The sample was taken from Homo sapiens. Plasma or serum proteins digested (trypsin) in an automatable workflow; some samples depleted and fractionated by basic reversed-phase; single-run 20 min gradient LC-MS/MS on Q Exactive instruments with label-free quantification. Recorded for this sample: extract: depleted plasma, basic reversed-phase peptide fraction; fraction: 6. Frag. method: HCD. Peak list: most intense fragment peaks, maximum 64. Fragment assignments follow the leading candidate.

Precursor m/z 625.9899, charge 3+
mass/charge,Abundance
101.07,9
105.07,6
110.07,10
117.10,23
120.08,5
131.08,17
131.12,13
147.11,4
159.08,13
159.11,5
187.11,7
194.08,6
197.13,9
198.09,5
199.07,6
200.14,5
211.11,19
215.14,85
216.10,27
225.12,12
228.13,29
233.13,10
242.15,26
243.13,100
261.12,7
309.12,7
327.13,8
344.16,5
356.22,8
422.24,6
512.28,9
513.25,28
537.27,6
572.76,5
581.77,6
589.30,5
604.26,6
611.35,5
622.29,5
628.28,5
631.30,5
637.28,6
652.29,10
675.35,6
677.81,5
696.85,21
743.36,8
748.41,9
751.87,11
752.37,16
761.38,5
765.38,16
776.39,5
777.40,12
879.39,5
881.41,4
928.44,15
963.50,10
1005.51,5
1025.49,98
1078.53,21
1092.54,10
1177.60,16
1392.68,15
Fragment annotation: 101.07: immonium Q | 110.07: immonium H | 159.11: internal-SV-CO | 187.11: internal-SV | 198.09: internal-QS-H2O | 215.14: a2+ | 216.10: internal-QS | 225.12: b2-H2O+ | 228.13: y4++ | 242.15: internal-IQ | 243.13: b2+ | 344.16: internal-QSQ | 356.22: b3+ | 512.28: y5+ | 589.30: y11++ | 611.35: y6+ | 696.85: y13++ | 748.41: y7+ | 751.87: y14-H2O++ | 752.37: y14-NH3++ | 963.50: y9+ | 1078.53: y10+ | 1177.60: y11+ | 1392.68: y13+
Assignment: LEIQSQVDSQHVGHSVL (firm)
Calculated mass: 1874.9486 Da | Cleavages seen: 10 of 16 | Source protein: Apolipoprotein B-100 (APOB, P04114) | Species: Homo sapiens | Measured neutral mass: 1874.948 Da | Order not fixed by the main ion series: L1-E2, S5-Q6, S9-Q10, H14-L17